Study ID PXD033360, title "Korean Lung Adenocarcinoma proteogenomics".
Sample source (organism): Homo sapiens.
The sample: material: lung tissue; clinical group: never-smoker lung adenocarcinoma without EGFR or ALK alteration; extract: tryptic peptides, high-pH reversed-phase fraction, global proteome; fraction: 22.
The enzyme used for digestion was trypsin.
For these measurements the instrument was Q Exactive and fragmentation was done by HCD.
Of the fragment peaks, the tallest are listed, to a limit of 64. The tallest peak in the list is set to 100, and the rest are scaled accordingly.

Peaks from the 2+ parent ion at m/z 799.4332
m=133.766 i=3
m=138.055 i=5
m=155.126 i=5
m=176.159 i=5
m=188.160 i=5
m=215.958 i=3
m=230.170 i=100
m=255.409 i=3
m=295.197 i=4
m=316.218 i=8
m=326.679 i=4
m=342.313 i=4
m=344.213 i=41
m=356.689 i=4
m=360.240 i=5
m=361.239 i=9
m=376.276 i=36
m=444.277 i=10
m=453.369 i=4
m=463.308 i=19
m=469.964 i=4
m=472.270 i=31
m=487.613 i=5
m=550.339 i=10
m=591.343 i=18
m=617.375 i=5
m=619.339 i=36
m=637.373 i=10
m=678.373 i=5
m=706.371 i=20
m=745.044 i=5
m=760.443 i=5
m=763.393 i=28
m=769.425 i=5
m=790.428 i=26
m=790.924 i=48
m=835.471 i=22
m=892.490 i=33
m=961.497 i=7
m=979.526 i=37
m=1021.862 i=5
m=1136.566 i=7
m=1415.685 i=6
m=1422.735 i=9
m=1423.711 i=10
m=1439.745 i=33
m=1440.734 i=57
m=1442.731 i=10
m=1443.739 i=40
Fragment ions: 376.276 y1 +K(tmt) | 463.308 y2 +S | 550.339 y3 +S | 637.373 y4 +S | 835.471 y6 +PT | 892.490 y7 +G | 979.526 y8 +S | 344.213 b1 +(tmt)-N | 472.270 b2 +Q | 619.339 b3 +F | 706.371 b4 +S | 763.393 b5 +G | 961.497 b7 +PT | 316.218 a1 | 444.277 a2 | 591.343 a3 | 678.373 a4 | 790.428 precursor-H2O 2+ | 790.924 precursor-NH3 2+ | 230.170 whole tag
Likeliest peptide: (tmt)-NQFSGPTSSSK(tmt)
Certainty: almost certain, 99%
Precursor error: +0.3 ppm
Bond coverage: 9 of 10
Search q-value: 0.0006
Protein's organism: Homo sapiens